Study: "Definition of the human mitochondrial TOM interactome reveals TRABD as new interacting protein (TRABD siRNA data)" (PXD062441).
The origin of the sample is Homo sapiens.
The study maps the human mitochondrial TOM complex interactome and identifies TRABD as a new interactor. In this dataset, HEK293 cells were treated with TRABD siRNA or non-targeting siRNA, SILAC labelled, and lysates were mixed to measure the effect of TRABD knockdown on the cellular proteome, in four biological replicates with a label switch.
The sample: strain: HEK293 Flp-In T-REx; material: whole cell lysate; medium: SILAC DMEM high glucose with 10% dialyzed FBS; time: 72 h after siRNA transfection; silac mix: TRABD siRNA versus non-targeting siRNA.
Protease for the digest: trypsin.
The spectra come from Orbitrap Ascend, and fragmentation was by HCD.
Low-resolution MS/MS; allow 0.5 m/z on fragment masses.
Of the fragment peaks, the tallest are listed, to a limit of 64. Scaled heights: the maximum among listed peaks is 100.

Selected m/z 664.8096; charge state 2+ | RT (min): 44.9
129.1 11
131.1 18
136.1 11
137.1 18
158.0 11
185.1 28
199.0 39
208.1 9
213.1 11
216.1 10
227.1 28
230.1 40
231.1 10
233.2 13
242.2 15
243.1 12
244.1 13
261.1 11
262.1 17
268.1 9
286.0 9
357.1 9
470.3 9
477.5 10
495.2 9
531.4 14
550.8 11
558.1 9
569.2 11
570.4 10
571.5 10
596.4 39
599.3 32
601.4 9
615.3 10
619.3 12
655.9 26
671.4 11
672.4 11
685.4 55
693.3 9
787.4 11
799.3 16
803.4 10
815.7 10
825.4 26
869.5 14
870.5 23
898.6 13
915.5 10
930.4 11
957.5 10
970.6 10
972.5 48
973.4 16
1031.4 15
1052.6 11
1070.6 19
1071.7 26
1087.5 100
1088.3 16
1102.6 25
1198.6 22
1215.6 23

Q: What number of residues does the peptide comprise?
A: The peptide is 10 residues long.

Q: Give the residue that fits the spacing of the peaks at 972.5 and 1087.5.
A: Observed difference: 115.0. Matching residue: aspartate (D). Residue mass: 115.0.

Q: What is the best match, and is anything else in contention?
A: IQDFNDTFYR[Label:13C(6)15N(4)]
Reliability: 99%

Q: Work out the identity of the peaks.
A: {"1087.5": "y8", "972.5": "y7", "596.4": "y4", "599.3": "y9-H2O++", "185.1": "y1", "825.4": "y6", "655.9": "p-H2O++", "1215.6": "y9", "1088.3": "y8 M+1", "973.4": "y7 M+1", "242.2": "b2", "136.1": "imm(Y)", "495.2": "y3", "693.3": "y5-H2O", "357.1": "b3"}

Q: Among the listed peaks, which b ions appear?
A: b2 and b3.

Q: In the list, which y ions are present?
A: y1, y3, y4, y6, y7, y8 and y9.

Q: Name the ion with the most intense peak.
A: The ion at m/z 1087.5 is y8, corresponding to the last 8 residues (DFNDTFYR), charge 1+.